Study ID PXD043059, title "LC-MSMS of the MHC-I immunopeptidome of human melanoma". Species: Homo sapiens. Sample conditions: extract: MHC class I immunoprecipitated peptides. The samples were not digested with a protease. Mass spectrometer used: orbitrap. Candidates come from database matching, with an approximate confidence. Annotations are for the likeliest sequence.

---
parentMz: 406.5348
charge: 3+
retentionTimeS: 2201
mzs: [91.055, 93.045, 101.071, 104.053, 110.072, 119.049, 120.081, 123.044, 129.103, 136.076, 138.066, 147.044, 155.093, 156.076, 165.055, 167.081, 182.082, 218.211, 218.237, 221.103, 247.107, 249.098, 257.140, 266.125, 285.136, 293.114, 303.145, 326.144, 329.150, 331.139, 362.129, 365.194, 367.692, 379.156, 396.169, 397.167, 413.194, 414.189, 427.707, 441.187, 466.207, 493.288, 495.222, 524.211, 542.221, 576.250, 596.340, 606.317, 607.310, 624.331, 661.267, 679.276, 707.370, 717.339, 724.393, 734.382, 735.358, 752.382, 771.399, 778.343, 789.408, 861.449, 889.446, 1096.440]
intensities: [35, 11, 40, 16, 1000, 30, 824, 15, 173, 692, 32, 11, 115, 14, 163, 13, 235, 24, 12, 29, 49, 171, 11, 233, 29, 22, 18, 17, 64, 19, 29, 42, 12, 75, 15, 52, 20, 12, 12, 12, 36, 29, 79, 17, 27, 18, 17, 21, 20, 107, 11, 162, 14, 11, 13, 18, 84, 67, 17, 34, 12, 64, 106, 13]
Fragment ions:
* 182.082 = y1
* 329.150 = y2
* 466.207 = y3
* 266.125 = b2
* 397.167 = b3
* 624.331 = b5
* 752.382 = b6
* 889.446 = b7
* 249.098 = b2-NH3
* 379.156 = b3-H2O
* 606.317 = b5-H2O
* 607.310 = b5-NH3
* 734.382 = b6-H2O
* 735.358 = b6-NH3
* 367.692 = b6-H2O^2
* 724.393 = a6
* 861.449 = a7
* 257.140 = HF-CO internal
* 285.136 = HF internal
* 365.194 = VQH internal
* 413.194 = QHF internal
* 493.288 = KVQH internal
* 101.071 = immonium Q
* 104.053 = immonium M
* 110.072 = immonium H
* 120.081 = immonium F
* 136.076 = immonium Y
Peptide candidates: {"HQMKVQHFY": "99%"}
Monoisotopic mass: 1216.5811 Da | Explained intensity: 76% | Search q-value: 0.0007 | Protein's organism: Homo sapiens | Measured neutral mass: 1216.583 Da